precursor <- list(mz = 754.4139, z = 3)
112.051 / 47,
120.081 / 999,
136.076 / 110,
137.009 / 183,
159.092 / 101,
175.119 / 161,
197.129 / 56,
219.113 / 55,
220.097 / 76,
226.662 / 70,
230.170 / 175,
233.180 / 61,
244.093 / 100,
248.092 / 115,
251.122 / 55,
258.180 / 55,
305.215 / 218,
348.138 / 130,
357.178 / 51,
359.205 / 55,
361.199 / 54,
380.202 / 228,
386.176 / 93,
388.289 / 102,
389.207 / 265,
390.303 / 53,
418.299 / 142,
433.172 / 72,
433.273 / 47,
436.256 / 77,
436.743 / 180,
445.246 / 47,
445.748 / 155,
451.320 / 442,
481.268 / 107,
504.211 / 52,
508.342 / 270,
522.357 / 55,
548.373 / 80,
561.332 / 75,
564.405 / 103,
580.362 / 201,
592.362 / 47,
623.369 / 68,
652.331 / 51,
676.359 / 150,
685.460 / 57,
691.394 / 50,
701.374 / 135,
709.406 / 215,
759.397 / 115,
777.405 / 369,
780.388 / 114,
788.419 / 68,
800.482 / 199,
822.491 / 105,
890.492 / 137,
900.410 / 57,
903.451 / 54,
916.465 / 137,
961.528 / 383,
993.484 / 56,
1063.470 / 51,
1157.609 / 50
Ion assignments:
120.081,imm F
451.320,y1
961.528,b7
777.405,b5
305.215,cleaved tag
709.406,y3
580.362,y2
676.359,b4
890.492,b6
759.397,b5-18
822.491,y4
244.093,internal GAD
561.332,b3
691.394,y3-18
445.246,internal MSLL
433.273,b1
Best candidate: [+304.2071]-QGADTLAFMSLLEEK[+304.2071] (confidence 99%)
Modifications: a TMTpro tag on the N-terminus and a TMTpro tag on K15 | Molecular formula: C88[13C]14H167N19[15N]4O31S | Calculated monoisotopic mass: 2260.2270 Da | Mass error: -3.2 ppm | From protein: Metaxin-1 (MTX1, Q13505) | Protein positions: 238-252 | Organism: Homo sapiens

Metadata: Species sampled: Homo sapiens. The sample: strain: LNCaP; material: nuclear lysate. The sample was digested using trypsin. Instrument: Orbitrap Exploris 480; fragmentation: HCD.